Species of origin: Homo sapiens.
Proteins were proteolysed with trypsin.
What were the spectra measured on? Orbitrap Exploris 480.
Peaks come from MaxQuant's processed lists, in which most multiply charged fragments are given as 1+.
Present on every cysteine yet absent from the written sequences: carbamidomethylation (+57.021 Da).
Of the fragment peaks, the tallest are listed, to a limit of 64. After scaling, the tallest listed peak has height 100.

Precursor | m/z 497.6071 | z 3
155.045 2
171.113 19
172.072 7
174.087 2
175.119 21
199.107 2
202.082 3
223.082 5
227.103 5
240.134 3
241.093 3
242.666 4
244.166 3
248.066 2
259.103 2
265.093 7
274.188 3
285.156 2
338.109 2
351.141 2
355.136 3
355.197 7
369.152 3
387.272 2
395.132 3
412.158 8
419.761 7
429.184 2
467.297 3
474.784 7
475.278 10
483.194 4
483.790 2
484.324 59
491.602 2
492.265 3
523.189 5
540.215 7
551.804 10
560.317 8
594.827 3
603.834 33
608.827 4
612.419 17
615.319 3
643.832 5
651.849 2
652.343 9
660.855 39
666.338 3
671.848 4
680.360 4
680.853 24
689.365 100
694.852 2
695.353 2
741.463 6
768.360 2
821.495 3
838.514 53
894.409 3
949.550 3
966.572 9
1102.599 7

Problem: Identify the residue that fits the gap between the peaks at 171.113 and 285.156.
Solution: That is a gap of 114.043, so it matches asparagine (N) (residue mass 114.043).

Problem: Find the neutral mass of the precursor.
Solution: 1489.799 Da [(m/z − 1.00728) × 3].

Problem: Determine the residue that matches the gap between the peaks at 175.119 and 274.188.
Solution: The separation is 99.069, consistent with valine (V) at residue mass 99.068.

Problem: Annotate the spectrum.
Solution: y1 +R at 175.12, y2 +V at 274.19, y3 +L at 387.27, y4 +P at 484.32, y4(2+) at 242.67, y5 +K at 612.42, y6 +E at 741.46, y7 +P at 838.51, y7(2+) at 419.76, y8 +Q at 966.57, y8(2+) at 483.79, y9(2+) +H(ox) at 560.32, y10(2+) +S at 603.83, y11(2+) +N at 660.86, y12(2+) +G at 689.37, b2 +LG at 171.11, b3 +N at 285.16, y4-17 at 467.30, y7-17 at 821.50, y8-17 at 949.55, y8-18(2+) at 474.78, y8-17(2+) at 475.28, y9-17 at 1102.60, y9-17(2+) at 551.80, y10-18(2+) at 594.83, y11-18(2+) at 651.85, y11-17(2+) at 652.34, y12-18(2+) at 680.36, y12-17(2+) at 680.85, prec-18(3+) at 491.60, int. GN at 172.07, int. NS-28 at 174.09, int. PE-28 at 199.11, int. NS at 202.08, int. SH(ox)-18 at 223.08, int. PE at 227.10, int. SH(ox) at 241.09, int. GNS at 259.10, int. SH(ox)Q-18 at 351.14, int. NSH(ox) at 355.14, int. PEK at 355.20, int. SH(ox)Q at 369.15, int. GNSH(ox) at 412.16, int. NSH(ox)Q at 483.19

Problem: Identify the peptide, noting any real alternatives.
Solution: LGNSH(ox)QPEKPLVR
Match probability: 0.90

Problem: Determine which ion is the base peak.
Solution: The peak at m/z 689.365 belongs to y12(2+), i.e. the last 12 residues (GNSHQPEKPLVR), charge 2+.